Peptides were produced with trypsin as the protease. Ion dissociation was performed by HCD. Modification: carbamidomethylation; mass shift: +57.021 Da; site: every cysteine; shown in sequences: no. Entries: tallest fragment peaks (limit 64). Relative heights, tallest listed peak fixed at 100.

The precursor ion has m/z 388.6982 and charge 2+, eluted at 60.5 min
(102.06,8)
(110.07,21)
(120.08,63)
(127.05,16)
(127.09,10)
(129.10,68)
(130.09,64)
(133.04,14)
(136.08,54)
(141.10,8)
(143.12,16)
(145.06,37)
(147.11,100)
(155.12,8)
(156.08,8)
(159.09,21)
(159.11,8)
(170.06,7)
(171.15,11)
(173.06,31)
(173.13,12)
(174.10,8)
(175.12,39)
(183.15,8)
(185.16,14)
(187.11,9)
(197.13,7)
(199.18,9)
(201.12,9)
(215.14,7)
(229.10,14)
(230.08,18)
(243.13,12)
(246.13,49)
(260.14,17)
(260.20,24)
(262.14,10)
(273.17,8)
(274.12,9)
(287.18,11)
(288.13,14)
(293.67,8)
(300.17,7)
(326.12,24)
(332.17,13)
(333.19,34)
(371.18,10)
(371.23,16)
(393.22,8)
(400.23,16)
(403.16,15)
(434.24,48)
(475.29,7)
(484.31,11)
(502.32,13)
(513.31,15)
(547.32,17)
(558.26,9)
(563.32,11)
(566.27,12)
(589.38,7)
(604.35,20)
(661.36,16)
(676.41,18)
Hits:
#1 DGGLTWK [0.99]
Modifications: none
Molecular formula: C35H53N9O11
Matched intensity: 39%
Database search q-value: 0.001
Residues whose order the peaks leave open: none
Peak identities: 129.10 -> y1-H2O, 130.09 -> y1-NH3, 145.06 -> a2, 147.11 -> y1, 159.09 -> imm W, 173.06 -> b2, 230.08 -> b3, 293.67 -> y5-H2O²⁺, 333.19 -> y2, 434.24 -> y3, 547.32 -> y4, 604.35 -> y5, 661.36 -> y6